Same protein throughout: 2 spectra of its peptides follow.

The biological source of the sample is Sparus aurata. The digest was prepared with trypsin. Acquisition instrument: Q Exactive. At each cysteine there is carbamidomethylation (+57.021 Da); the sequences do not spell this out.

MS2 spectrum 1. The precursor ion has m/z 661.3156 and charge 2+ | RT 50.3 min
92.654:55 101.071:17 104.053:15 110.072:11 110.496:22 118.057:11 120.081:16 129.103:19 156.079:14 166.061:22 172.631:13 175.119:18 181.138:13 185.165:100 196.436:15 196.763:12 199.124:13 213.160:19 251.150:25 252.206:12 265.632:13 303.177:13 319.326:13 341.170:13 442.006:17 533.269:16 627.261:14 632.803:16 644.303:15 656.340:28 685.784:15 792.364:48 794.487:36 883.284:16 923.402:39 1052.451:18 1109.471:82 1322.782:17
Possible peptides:
- LVGEMMQETGAR [confident]
Annotated peaks: a2 at 185.165; y10 at 1109.471; y7 at 792.364; y8 at 923.402; b2 at 213.160; y1 at 175.119; y9 at 1052.451; Q immonium at 101.071; y5 at 533.269; M immonium at 104.053; y6-NH3 at 644.303; y3 at 303.177

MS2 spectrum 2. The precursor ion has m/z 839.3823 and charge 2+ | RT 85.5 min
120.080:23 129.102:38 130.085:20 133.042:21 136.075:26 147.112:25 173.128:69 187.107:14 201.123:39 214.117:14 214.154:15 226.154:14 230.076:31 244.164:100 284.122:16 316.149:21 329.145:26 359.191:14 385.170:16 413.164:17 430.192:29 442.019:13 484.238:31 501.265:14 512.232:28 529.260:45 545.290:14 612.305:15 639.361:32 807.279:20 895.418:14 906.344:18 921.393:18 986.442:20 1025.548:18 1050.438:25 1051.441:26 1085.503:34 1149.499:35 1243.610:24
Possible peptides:
- SLDNVVEDNM[Oxidation]SVDPK [confident]
Annotated peaks: y2 at 244.164; a2 at 173.128; b5 at 529.260; b2 at 201.123; y1-H2O at 129.102; y10 at 1149.499; y10-CH4SO at 1085.503; internal-DN at 230.076; b4 at 430.192; b5-NH3 at 512.232; y9 M+1 at 1051.441; internal-DNV at 329.145; y9 at 1050.438; y1 at 147.112; b3 at 316.149; b9 at 986.442; y1-NH3 at 130.085; y8 at 921.393; b4-NH3 at 413.164; y2-H2O at 226.154; y3 at 359.191; y5 at 545.290; a5 at 501.265; internal-SV at 187.107; internal-NV at 214.117

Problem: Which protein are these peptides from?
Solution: Vigilin (HDLBP, A0A671VJ82).

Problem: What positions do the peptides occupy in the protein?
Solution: LVGEMMQETGAR (248-259), SLDNVVEDNMSVDPK (800-814).

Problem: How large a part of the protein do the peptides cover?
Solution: 27/1274 residues (2%).